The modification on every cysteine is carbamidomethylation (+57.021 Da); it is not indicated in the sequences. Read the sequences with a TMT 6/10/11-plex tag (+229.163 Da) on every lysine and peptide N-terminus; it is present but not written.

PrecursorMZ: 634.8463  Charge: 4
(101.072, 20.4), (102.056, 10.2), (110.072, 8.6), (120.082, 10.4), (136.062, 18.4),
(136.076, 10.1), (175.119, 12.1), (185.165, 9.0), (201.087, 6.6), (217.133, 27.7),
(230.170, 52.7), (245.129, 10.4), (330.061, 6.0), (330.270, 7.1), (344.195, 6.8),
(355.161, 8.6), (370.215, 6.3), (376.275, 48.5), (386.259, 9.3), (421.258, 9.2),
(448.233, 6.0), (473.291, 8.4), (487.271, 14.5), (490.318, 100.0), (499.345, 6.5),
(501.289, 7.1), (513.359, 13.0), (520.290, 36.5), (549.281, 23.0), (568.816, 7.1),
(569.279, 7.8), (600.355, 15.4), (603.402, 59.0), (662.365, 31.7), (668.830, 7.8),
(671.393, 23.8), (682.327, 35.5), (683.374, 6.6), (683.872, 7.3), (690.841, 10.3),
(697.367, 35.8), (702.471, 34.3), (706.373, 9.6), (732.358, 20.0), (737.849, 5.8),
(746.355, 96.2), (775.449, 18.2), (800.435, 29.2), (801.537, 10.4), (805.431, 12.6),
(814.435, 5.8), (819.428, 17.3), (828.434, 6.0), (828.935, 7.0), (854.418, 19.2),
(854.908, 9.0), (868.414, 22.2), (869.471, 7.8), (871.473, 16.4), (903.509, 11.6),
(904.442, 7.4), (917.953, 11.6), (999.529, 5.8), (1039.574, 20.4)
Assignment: GVLADRES(ph)PEQPFVVLNK, probability 99%
Error: +2.2 ppm; Intensity explained: 63%; Cleavages seen: 11 of 17; Protein's organism: Rattus norvegicus; Order not shown by the fragments: G1-V2, A4-R6, E7-S8, P9-E10, P12-F13
Ions assigned: 376.275: y(1), 490.318: y(2), 603.402: y(3), 702.471: y(4), 801.537: y(5), 386.259: b(2), 499.345: b(3), 421.258: b(6)^2+, 569.279: b(8)^2+, 682.327: b(10)^2+, 746.355: b(11)^2+, 868.414: b(13)^2+, 917.953: b(14)^2+, 473.291: y(2)-NH3, 1039.574: b(8)-H3PO4, 520.290: b(8)-H3PO4^2+, 568.816: b(9)-H3PO4^2+, 697.367: b(11)-H3PO4^2+, 737.849: b(11)-NH3^2+, 819.428: b(13)-H3PO4^2+, 217.133: int. PF-CO, 245.129: int. PF, 344.195: int. PFV, 355.161: int. PEQ, 101.072: immonium Q, 102.056: immonium E, 120.082: immonium F, 230.170: cleaved tag

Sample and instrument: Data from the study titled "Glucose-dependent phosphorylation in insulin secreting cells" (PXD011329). The sample derives from Rattus norvegicus. Protease for the digest: trypsin. Source instrument: LTQ Orbitrap Elite.